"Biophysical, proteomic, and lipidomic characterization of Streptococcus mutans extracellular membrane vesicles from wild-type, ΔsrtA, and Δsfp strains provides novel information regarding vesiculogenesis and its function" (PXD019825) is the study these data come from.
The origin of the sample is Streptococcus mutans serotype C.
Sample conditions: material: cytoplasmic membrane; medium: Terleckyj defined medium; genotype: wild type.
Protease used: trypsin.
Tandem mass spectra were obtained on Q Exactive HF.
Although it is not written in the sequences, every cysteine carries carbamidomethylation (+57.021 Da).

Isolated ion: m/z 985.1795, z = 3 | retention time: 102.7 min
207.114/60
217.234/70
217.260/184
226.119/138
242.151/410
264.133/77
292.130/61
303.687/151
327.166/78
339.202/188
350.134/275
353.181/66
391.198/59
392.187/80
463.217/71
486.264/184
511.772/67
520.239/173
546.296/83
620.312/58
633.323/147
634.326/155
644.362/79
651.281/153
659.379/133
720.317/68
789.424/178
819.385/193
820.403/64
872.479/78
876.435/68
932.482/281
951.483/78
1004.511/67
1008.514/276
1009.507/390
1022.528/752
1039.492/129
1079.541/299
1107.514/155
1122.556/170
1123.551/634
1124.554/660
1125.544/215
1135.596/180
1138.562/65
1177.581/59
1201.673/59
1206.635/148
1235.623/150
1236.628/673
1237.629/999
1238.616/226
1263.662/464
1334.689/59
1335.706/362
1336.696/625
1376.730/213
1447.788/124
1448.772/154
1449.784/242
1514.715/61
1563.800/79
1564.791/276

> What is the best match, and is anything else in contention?
FKDEEAVIFPQTTAIGALPYYITHTK - confident

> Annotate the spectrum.
1022.528 is y8, 1263.662 is y11, 1079.541 is b9, 932.482 is b8, 1376.730 is y12, 819.385 is b7, 339.202 is GALP internal, 486.264 is y4, 1135.596 is y9, 520.239 is b4, 1206.635 is y10, 1447.788 is y13, 327.166 is PQT internal, 720.317 is b6, 1004.511 is y8-H2O, 511.772 is y8(2+), 391.198 is b3
Probable second peptide in the scan: AVAYDIVLNGYELGGGSLR [z=2] - 242.151 is b3, 546.296 is y6, 633.323 is b6, 659.379 is y7, 951.483 is y9, 1008.514 is y10, 1122.556 is y11